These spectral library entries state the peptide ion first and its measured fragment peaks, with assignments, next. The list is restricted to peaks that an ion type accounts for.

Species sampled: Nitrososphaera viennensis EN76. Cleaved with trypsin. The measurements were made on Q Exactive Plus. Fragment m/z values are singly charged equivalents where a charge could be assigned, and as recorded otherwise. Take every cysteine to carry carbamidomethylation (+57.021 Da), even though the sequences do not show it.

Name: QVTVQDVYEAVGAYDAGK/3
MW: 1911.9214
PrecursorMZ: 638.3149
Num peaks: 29
136.08 999 immonium Y
147.11 50 y1
187.11 38 y2-NH3
200.14 45 a2
204.13 67 y2
228.13 64 b2
265.12 39 internal-YE-CO
275.17 167 y3
293.11 222 internal-YE
343.16 37 internal-VQD
364.15 34 internal-YEA
390.20 106 y4
411.22 26 b4-NH3
428.25 24 b4
553.26 152 y5
624.30 113 y6
653.33 67 b6-H2O
654.31 26 b6-NH3
663.31 25 y7-H2O
671.34 209 b6
681.32 848 y7
752.39 95 b7-H2O
753.38 28 b7-NH3
770.40 200 b7
780.39 267 y8
851.43 112 y9
933.47 27 b8
980.47 54 y10
1044.49 33 b9-H2O
Posterior probability: 99%

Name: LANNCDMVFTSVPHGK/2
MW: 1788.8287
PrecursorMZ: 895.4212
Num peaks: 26
129.10 27 y1-H2O
157.13 70 a2
185.13 97 b2
204.13 42 y2
229.09 35 internal-NN
235.12 119 internal-PH
299.17 40 b3
300.13 17 internal-ANN
341.19 46 y3
413.21 34 b4
420.23 242 y4-H2O
438.25 999 y4
504.15 37 internal-NNCD
537.31 37 y5
624.34 63 y6
671.25 47 b6-NH3
725.39 153 y7
802.29 28 b7-NH3
854.45 17 y8-H2O
872.46 345 y8
901.36 18 b8-NH3
971.53 102 y9
1102.57 32 y10
1217.60 130 y11
1377.64 62 y12
1491.69 20 y13
Posterior probability: 99%